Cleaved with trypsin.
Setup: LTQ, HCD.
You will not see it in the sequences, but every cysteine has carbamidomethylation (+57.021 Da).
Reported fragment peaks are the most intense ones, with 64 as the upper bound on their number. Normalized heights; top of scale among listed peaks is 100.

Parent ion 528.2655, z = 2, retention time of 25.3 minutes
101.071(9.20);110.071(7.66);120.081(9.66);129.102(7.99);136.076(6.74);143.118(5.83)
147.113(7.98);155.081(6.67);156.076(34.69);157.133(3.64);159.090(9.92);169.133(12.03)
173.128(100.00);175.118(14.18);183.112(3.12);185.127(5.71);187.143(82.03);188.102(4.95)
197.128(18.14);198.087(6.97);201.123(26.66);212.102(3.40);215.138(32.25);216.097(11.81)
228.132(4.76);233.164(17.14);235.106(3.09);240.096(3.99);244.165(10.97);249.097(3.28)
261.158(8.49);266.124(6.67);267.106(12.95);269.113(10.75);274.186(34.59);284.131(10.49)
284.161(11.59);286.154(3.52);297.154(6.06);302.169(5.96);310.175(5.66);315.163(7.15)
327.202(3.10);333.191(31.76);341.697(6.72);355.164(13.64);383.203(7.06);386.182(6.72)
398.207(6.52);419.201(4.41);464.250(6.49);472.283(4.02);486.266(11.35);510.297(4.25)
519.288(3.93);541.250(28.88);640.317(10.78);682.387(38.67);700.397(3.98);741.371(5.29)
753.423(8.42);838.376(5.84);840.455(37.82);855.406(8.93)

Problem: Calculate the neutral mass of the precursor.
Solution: By the relation M = (m/z − 1.00728) × 2, M is 1054.516 Da.

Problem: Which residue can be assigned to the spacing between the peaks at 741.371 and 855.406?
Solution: A gap of 114.035 fits asparagine (N), residue mass 114.043.

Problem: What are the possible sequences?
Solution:
1. SLNTVWAQH: 99%

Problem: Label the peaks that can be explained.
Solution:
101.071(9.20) imm(Q);110.071(7.66) imm(H);120.081(9.66) ?;129.102(7.99) ?;136.076(6.74) ?;143.118(5.83) ?
147.113(7.98) ?;155.081(6.67) ?;156.076(34.69) y(1);157.133(3.64) ?;159.090(9.92) imm(W);169.133(12.03) ?
173.128(100.00) a(2);175.118(14.18) ?;183.112(3.12) b(2)-H2O;185.127(5.71) ?;187.143(82.03) ?;188.102(4.95) ?
197.128(18.14) ?;198.087(6.97) ?;201.123(26.66) b(2);212.102(3.40) ?;215.138(32.25) ?;216.097(11.81) ?
228.132(4.76) ?;233.164(17.14) ?;235.106(3.09) ?;240.096(3.99) ?;244.165(10.97) ?;249.097(3.28) ?
261.158(8.49) ?;266.124(6.67) y(2)-H2O;267.106(12.95) y(2)-NH3;269.113(10.75) ?;274.186(34.59) ?;284.131(10.49) y(2)
284.161(11.59) ?;286.154(3.52) ?;297.154(6.06) b(3)-H2O;302.169(5.96) ?;310.175(5.66) ?;315.163(7.15) b(3)
327.202(3.10) ?;333.191(31.76) ?;341.697(6.72) ?;355.164(13.64) ?;383.203(7.06) ?;386.182(6.72) WAQ internal
398.207(6.52) ?;419.201(4.41) y(7)-H2O²⁺;464.250(6.49) ?;472.283(4.02) ?;486.266(11.35) ?;510.297(4.25) ?
519.288(3.93) ?;541.250(28.88) y(4);640.317(10.78) y(5);682.387(38.67) ?;700.397(3.98) ?;741.371(5.29) y(6)
753.423(8.42) ?;838.376(5.84) y(7)-NH3;840.455(37.82) ?;855.406(8.93) y(7)

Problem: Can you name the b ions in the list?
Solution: b2 and b3.

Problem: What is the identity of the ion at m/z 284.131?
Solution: For m/z 284.131, the assignment is y(2): the last 2 residues (QH), charge 1+.

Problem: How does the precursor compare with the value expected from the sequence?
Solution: The error is -3.0 ppm, given a calculated m/z of 528.2671.

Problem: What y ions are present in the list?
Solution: y1, y2, y4, y5, y6 and y7.